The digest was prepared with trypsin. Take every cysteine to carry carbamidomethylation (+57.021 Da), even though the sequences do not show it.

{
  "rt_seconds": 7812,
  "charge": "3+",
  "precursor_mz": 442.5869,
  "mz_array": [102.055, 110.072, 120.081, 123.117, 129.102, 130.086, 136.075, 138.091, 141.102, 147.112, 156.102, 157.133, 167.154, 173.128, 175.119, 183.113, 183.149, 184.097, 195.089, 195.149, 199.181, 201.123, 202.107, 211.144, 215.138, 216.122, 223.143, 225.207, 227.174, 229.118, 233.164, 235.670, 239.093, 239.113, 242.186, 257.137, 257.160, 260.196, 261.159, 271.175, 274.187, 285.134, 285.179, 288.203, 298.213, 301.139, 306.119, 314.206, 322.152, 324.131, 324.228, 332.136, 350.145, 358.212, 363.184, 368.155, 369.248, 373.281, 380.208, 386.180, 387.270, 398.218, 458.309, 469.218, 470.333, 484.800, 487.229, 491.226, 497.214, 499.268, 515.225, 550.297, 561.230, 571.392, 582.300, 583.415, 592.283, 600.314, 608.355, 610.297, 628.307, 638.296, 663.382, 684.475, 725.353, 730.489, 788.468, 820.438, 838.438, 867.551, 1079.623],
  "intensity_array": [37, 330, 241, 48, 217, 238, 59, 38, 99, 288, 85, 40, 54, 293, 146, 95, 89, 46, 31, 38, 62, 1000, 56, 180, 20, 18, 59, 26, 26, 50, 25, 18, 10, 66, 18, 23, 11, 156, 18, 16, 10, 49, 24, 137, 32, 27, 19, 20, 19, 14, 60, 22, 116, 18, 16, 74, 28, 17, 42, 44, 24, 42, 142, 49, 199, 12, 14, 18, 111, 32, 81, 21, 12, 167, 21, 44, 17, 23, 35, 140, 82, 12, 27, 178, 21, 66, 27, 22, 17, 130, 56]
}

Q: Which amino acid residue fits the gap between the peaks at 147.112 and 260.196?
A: gap=113.084; residue=leucine or isoleucine (L/I); residue mass=113.084

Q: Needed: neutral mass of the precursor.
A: 1324.739 Da = 3 × (m/z − 1.00728).

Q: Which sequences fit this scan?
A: DLETHFLPLIK
Chance of being right: 99%

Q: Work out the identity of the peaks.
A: {"a2": 201.123, "immonium H": 110.072, "y1": 147.112, "immonium F": 120.081, "y1-NH3": 130.086, "y1-H2O": 129.102, "y4": 470.333, "internal-LP": 211.144, "y2": 260.196, "y7": 867.551, "internal-ETH-H2O": 350.145, "internal-LP-CO": 183.149, "internal-ETHF": 515.225, "internal-ETH": 368.155, "y6": 730.489, "internal-TH": 239.113, "internal-LI-CO": 199.181, "internal-LPL": 324.228, "y9-H2O": 1079.623, "b2": 229.118, "internal-HF": 285.134, "internal-THF": 386.180, "y5": 583.415, "internal-HFL": 398.218, "immonium E": 102.055, "internal-THFL": 499.268, "internal-LI": 227.174, "internal-FL-CO": 233.164, "internal-FLP": 358.212, "internal-FL": 261.159, "y4++": 235.670, "y2-H2O": 242.186, "y3": 373.281, "y8++": 484.800}